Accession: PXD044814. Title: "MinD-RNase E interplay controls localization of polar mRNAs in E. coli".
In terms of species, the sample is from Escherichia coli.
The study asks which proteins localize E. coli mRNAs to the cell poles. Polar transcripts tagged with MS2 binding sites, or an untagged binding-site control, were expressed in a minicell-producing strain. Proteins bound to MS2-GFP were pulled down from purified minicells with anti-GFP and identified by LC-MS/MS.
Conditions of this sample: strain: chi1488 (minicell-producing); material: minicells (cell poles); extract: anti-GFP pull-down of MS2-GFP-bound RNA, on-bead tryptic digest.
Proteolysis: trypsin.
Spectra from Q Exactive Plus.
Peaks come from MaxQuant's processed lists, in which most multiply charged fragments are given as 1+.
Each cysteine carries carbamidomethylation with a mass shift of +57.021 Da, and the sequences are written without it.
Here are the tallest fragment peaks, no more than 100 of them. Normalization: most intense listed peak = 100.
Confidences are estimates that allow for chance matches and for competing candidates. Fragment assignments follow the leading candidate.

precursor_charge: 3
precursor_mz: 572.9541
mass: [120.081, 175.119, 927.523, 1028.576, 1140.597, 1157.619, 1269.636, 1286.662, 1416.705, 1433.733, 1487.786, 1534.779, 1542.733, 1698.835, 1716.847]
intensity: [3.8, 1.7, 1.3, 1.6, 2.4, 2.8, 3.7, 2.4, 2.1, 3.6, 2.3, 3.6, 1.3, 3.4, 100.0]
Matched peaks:
  175.119 y1 +R
  1028.576 y8
  1157.619 y9 +E
  1286.662 y10 +E
  1433.733 y11 +F
  1534.779 y12 +T
  1542.733 b13
  1140.597 y9-NH3
  1269.636 y10-NH3
  1416.705 y11-NH3
  1716.847 parent
  120.081 imm. F
Best match: [-17.0265]-QATFEEMIARRPER (prob. 90%)
Modifications: cyclisation to pyroglutamate on the N-terminus
Matched intensity: 95%
From protein: Large ribosomal subunit protein uL13 (rplM, P0AA12)
Position in protein: 86-99
Taxon: Escherichia coli
Precursor neutral mass: 1715.840 Da
Order not fixed by the main ion series: Q1-A2, M7-E13